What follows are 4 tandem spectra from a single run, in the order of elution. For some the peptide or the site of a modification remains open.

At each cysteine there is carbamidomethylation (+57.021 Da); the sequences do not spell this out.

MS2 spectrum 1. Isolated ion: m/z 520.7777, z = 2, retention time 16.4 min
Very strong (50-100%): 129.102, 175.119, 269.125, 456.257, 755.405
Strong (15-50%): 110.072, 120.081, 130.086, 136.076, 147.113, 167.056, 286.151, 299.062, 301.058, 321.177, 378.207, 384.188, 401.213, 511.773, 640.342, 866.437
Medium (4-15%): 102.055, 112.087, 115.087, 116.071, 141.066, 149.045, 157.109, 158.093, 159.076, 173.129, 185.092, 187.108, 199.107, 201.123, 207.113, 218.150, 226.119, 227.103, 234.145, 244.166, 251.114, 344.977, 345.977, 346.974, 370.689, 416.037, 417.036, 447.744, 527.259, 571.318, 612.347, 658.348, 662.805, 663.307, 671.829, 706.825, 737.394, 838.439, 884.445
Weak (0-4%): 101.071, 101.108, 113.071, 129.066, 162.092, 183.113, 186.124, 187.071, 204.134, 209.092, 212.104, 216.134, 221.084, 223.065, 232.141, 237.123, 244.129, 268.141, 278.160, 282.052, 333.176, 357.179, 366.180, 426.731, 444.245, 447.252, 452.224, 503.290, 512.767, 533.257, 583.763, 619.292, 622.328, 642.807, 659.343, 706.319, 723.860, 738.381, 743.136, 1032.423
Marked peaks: 175.119: y1 +R; 401.213: y3 +PE; 571.318: y5 +GI; 658.348: y6 +S; 755.405: y7 +P; 378.207: y7++; 456.257: y8++ +R; 286.151: b2 +ER; 527.259: b5 +PSG; 640.342: b6 +I; 737.394: b7 +P; 866.437: b8 +E; 157.109: y1-H2O; 158.093: y1-NH3; 384.188: y3-NH3; 738.381: y7-NH3; 447.252: y8-H2O++; 447.744: y8-NH3++; 268.141: b2-H2O; 269.125: b2-NH3; 366.180: b3-NH3; 452.224: b4-H2O; 622.328: b6-H2O; 102.055: a1; 612.347: a6; 838.439: a8; 511.773: precursor-H2O++; 185.092: internal-PS; 199.107: internal-PE-CO; 209.092: internal-PE-H2O; 227.103: internal-PE; 112.087: immonium R-NH3
Sequence: ERPSGIPER [very high, 99%]
Modified residues: none
Calculated monoisotopic mass: 1039.5411 Da
Explained intensity: 52%
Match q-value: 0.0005
Cleavage: one end was not made by the enzyme
Residues whose order the peaks leave open: none

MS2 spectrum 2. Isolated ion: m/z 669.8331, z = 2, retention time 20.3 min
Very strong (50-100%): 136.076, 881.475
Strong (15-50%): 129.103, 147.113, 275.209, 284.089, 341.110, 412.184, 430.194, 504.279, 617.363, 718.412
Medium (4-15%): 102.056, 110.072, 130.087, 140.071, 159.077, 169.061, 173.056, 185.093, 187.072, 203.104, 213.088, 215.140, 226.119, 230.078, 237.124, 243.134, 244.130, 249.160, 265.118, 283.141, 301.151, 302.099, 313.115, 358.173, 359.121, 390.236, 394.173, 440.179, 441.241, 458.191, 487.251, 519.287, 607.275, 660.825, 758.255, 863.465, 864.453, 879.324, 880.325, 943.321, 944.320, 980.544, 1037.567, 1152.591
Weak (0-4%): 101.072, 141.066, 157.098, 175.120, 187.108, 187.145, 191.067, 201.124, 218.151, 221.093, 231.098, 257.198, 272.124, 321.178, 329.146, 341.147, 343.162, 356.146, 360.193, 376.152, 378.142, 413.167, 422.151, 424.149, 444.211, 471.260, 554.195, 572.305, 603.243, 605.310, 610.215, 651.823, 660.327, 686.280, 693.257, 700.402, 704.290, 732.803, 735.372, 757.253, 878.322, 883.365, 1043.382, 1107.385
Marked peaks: 147.113: y1 +K; 275.209: y2 +K; 390.236: y3 +D; 504.279: y4 +N; 617.363: y5 +L; 718.412: y6 +T; 881.475: y7 +Y; 441.241: y7++; 980.544: y8 +V; 1037.567: y9 +G; 519.287: y9++; 1152.591: y10 +D; 605.310: y11++ +G; 187.072: b2 +EG; 302.099: b3 +D; 359.121: b4 +G; 458.191: b5 +V; 129.103: y1-H2O; 130.087: y1-NH3; 257.198: y2-H2O; 487.251: y4-NH3; 700.402: y6-H2O; 863.465: y7-H2O; 864.453: y7-NH3; 169.061: b2-H2O; 284.089: b3-H2O; 341.110: b4-H2O; 440.179: b5-H2O; 603.243: b6-H2O; 704.290: b7-H2O; 102.056: a1; 159.077: a2; 430.194: a5; 660.825: precursor-H2O++; 157.098: internal-GV; 173.056: internal-GD; 187.145: internal-TL-CO; 215.140: internal-TL; 230.078: internal-ND; 237.124: internal-YT-CO; 244.130: internal-DK; 265.118: internal-YT; 272.124: internal-DGV; 329.146: internal-GDGV; 343.162: internal-LND; 358.173: internal-NDK; 444.211: internal-TLND; 471.260: internal-LNDK; 136.076: immonium Y
Sequence: EGDGVYTLNDKK [very high, 99%]
Modified residues: none
Calculated monoisotopic mass: 1337.6463 Da
Explained intensity: 72%
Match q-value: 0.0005
Cleavage: one end was not made by the enzyme
Residues whose order the peaks leave open: none

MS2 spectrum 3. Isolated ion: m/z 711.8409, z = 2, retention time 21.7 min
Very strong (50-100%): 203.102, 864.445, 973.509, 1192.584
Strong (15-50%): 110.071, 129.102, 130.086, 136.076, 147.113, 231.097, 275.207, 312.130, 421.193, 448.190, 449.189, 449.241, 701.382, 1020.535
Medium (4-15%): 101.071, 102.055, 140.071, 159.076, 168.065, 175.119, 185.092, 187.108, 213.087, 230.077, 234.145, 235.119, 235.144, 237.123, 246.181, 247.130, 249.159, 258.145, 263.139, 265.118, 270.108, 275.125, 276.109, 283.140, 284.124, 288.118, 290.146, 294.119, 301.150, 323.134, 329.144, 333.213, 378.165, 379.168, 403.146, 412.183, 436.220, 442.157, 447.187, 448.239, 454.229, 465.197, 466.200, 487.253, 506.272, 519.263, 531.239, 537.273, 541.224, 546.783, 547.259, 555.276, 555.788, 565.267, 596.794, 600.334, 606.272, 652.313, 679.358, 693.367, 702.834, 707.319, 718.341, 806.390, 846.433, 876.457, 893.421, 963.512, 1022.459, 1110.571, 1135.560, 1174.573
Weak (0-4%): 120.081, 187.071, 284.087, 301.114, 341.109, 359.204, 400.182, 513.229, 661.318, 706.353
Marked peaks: 147.113: y1 +K; 275.207: y2 +K; 487.253: y4 +N[Ammonia-loss]D; 600.334: y5 +L; 701.382: y6 +T; 864.445: y7 +Y; 963.512: y8 +V; 1020.535: y9 +G; 1135.560: y10 +D; 1192.584: y11 +G; 596.794: y11++; 661.318: y12++ +E; 231.097: b2 +TE; 288.118: b3 +G; 403.146: b4 +D; 129.102: y1-H2O; 130.086: y1-NH3; 846.433: y7-H2O; 1174.573: y11-H2O; 652.313: y12-H2O++; 213.087: b2-H2O; 270.108: b3-H2O; 442.157: b5-H2O; 541.224: b6-H2O; 203.102: a2; 702.834: precursor-H2O++; 159.076: internal-EG-CO; 187.071: internal-EG; 230.077: internal-GDG; 235.144: internal-VY-CO; 237.123: internal-YT-CO; 263.139: internal-VY; 265.118: internal-YT; 329.144: internal-GDGV; 454.229: internal-LN[Ammonia-loss]DK; 102.055: immonium E; 136.076: immonium Y
Sequence: TEGDGVYTLN[Ammonia-loss]DKK [moderate, 70%]

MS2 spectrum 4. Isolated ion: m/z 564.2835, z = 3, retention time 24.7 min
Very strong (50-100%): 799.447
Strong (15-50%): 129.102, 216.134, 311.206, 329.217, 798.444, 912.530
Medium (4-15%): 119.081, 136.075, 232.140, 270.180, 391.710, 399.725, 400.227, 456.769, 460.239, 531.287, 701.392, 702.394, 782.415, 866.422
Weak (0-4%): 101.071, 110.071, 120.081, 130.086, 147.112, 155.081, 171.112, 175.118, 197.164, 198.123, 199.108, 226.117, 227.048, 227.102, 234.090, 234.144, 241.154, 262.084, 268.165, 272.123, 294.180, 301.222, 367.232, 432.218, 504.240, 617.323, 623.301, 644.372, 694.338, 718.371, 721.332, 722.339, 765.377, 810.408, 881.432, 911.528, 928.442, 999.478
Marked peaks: 147.112: y1 +K; 504.240: y4 +NNE; 617.323: y5 +L; 718.371: y6 +T; 881.432: y7 +Y; 810.408: b8; 129.102: y1-H2O; 130.086: y1-NH3; 432.218: y7-H2O++; 782.415: a8; 136.075: immonium Y
Sequence: LRTEGD[Dehydrated]GVYTLNNEK [very low, 20%] / LRT[Dehydrated]EGDGVYTLNNEK [very low, 10%] / LRTE[Dehydrated]GDGVYTLNNEK [very low, 10%]
Positional isomers that this scan does not fully resolve.

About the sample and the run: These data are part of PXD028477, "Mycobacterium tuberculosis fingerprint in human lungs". Species in the dataset: Homo sapiens and Mycobacterium tuberculosis H37Rv. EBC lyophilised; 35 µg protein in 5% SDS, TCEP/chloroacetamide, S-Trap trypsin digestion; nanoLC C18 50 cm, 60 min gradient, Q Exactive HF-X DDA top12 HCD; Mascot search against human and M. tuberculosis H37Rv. Experimental condition: material: exhaled breath condensate; extract: total protein, trypsin digest. The proteins were cleaved with trypsin. Instrument for these spectra: Q Exactive HF-X.